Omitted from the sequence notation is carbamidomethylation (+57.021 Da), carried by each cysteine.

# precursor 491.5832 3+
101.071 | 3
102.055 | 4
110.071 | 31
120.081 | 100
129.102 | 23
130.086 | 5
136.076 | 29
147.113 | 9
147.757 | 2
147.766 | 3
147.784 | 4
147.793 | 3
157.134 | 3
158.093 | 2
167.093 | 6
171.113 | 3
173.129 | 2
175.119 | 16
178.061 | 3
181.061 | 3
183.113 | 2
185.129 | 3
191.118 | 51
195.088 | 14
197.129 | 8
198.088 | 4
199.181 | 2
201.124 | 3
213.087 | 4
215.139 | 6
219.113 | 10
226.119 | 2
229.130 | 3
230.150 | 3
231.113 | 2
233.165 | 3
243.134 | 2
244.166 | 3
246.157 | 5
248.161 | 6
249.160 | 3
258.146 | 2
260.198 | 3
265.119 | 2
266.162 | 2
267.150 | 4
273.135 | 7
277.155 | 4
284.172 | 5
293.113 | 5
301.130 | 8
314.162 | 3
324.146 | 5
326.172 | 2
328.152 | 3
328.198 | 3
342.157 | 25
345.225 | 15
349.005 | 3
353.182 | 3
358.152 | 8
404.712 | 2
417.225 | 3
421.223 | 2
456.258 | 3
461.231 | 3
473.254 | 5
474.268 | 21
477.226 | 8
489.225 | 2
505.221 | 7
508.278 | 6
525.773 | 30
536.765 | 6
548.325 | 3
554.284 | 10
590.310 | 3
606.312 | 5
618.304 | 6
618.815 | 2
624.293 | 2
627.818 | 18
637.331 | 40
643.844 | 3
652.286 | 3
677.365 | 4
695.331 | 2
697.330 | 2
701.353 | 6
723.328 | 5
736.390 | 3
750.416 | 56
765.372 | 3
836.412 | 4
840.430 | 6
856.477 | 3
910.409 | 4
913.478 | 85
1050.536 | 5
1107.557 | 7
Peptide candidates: no peptide assigned
Observed mass: 1471.728 Da

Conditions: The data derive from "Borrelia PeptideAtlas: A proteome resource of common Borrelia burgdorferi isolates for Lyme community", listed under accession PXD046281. Taxonomy: Borreliella burgdorferi. Experimental condition: run type: fraction series; strain: B31-5A4; extract: total proteome, high pH reversed-phase fractionation; fraction: fraction 9.